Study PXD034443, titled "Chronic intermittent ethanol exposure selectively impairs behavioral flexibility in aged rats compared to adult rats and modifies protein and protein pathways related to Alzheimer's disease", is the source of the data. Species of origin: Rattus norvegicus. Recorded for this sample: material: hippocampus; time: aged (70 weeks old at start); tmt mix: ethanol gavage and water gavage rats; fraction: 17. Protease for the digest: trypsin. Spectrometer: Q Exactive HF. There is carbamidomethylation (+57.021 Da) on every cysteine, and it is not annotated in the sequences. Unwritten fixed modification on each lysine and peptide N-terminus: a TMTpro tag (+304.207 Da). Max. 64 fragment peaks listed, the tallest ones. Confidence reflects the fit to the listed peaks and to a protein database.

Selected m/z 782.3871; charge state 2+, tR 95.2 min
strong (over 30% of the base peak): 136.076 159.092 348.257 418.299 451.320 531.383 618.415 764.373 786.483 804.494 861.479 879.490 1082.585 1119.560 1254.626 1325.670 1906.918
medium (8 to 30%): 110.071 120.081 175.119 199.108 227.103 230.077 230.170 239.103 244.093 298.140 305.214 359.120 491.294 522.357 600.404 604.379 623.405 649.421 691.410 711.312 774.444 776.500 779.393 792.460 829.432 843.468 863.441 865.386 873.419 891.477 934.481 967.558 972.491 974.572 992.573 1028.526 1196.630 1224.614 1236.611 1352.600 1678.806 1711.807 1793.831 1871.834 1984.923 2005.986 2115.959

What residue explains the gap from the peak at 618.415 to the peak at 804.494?
The distance between the peaks is 186.079, which fits the residue mass of tryptophan (W), 186.079.

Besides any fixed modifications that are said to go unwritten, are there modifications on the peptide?
No, nothing to report.

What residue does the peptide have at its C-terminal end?
G = glycine.

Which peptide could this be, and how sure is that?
{"LISWYDNEYG": "99%"}

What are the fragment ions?
136.076 is Y immonium, 159.092 is W immonium, 239.103 is y2, 305.214 is whole tag, 359.120 is int DNE, 418.299 is b1, 531.383 is b2, 600.404 is b3-H2O, 618.415 is b3, 776.500 is a4, 786.483 is b4-H2O, 804.494 is b4, 967.558 is b5, 1082.585 is b6, 1196.630 is b7, 1325.670 is b8